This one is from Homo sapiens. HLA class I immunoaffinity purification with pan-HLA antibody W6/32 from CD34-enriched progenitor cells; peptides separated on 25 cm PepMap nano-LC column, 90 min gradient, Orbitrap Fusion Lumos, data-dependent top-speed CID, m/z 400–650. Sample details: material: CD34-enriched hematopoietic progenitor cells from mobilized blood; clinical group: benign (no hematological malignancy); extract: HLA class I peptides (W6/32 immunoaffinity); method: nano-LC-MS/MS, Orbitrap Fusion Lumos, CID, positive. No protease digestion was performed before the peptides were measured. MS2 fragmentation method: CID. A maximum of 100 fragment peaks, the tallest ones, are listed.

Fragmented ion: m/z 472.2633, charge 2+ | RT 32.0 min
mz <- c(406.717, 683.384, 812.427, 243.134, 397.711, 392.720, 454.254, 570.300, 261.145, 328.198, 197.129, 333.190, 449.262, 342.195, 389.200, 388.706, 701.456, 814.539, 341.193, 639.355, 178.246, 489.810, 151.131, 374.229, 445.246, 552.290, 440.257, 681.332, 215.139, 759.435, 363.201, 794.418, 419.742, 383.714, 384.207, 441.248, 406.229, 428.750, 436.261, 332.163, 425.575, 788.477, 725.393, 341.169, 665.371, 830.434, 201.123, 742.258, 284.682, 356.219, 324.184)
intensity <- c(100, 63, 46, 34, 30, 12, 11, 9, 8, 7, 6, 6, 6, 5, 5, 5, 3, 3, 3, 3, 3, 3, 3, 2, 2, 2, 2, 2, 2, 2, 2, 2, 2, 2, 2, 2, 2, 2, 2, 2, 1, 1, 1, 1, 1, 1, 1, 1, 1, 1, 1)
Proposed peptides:
1) SPRQTLEL (0.99)
Modifications: none | Calculated mass: 942.5134 Da | Matched intensity: 79% | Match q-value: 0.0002 | Neutral mass: 942.512 Da | Order not fixed by the main ion series: Q4-T5
What each peak is:
406.717,b7++
683.384,b6+
812.427,b7+
243.134,y2-H2O+
397.711,b7-H2O++
570.300,b5+
261.145,y2+
197.129,internal TL-H2O
333.190,b6-H2O++
342.195,b6++
341.193,b3+
374.229,y3+
552.290,b5-H2O+
215.139,internal TL
759.435,y6+
794.418,b7-H2O+
419.742,y7-H2O++
428.750,y7++
725.393,internal PRQTLE
665.371,b6-H2O+
356.219,y3-H2O+